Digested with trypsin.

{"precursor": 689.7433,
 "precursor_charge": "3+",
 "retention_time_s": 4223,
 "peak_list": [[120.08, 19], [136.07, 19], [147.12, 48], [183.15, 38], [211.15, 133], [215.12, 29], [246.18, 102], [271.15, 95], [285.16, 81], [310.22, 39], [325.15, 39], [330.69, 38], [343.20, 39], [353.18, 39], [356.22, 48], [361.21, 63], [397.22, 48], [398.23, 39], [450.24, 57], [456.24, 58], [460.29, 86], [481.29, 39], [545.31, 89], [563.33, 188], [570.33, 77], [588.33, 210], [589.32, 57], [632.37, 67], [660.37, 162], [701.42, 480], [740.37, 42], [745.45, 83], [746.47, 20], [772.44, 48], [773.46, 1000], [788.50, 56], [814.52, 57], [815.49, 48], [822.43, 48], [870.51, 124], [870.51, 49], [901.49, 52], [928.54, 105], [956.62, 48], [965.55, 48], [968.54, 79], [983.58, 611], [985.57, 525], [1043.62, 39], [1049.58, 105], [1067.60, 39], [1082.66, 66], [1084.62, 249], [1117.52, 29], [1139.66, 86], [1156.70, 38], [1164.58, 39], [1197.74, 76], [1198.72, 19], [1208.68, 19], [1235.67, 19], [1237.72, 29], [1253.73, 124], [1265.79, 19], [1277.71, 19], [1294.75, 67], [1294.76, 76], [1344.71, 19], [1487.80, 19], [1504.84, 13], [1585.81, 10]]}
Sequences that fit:
  LPPGPTPLPIVGNILQVDVK, 95%
PTMs: none | Mass error: -2.8 ppm | Share of listed intensity explained: 69% | Order not fixed by the main ion series: L1-T6, Q16-V17, V19-K20
Marked peaks: b8 773.46, b10 983.58, y9 985.57, y6 701.42, y10 1084.62, y5 588.33, b6 563.33, b7 660.37, b13 1253.73, b9 870.51, y8 928.54, y2 246.18, b6-H2O 545.31, b12 1139.66, y9-NH3 968.54, y5-H2O 570.33, y12 1294.76, y11 1197.74, b11 1082.66, y3 361.21, int(PPGPT) 450.24, int(PGPT) 353.18, y10-NH3 1067.60, a2 183.15